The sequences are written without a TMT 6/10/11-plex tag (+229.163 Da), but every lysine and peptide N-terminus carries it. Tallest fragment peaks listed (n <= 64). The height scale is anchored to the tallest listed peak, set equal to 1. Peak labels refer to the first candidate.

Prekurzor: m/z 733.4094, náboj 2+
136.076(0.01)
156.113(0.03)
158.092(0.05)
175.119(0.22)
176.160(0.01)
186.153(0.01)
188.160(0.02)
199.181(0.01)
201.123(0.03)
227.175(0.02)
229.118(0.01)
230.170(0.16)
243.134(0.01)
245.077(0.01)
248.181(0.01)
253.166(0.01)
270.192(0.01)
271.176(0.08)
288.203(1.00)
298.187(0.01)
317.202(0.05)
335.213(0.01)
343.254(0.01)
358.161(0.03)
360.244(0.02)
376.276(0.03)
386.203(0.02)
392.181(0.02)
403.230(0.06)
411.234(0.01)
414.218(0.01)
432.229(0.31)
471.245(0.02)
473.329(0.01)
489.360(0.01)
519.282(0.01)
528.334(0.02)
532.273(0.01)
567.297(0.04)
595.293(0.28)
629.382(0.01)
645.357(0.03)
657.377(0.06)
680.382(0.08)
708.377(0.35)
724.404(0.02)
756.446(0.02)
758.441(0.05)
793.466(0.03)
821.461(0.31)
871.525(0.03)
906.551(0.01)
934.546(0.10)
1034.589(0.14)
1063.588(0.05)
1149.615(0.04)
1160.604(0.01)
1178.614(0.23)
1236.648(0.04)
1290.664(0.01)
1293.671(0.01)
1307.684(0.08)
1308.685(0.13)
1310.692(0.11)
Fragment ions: y1 175.119, y2 288.203, y3 403.230, y4 532.273, y5 645.357, y6 758.441, y7 871.525, y8 1034.589, y9 1149.615, b1 317.202, b2 432.229, b3 595.293, b4 708.377, b5 821.461, b6 934.546, b7 1063.588, b8 1178.614, y1-NH3 158.092, y2-H2O 270.192, y2-NH3 271.176, y3-NH3 386.203, b2-H2O 414.218, b8-H2O 1160.604, a3 567.297, a4 680.382, a5 793.466, a6 906.551, precursor-H2O(2+) 724.404, internal-IL-CO 199.181, internal-DL-CO 201.123, internal-IL 227.175, internal-DL 229.118, internal-LE 243.134, internal-ED 245.077, internal-LED 358.161, internal-DYI 392.181, internal-LLED 471.245, immonium Y 136.076, whole tag 230.170
Proposed sequence: SDYILLEDLR (confident, 99%)
Molecular formula: C63[13C]4H109N14[15N]O21
Mass error: +1.1 ppm
Intensity explained: 85%
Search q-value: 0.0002
Observed mass: 1464.804 Da

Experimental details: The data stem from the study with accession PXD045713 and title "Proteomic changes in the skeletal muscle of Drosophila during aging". The sample was obtained from Drosophila melanogaster. Experimental condition: run type: fraction series; strain: w1118; material: thorax (skeletal muscle), male; mixed conditions: age 1 week and 8 weeks; fraction: 12. Protease used: trypsin. The peptide ions were fragmented by HCD; the mass spectrometer was Orbitrap Fusion.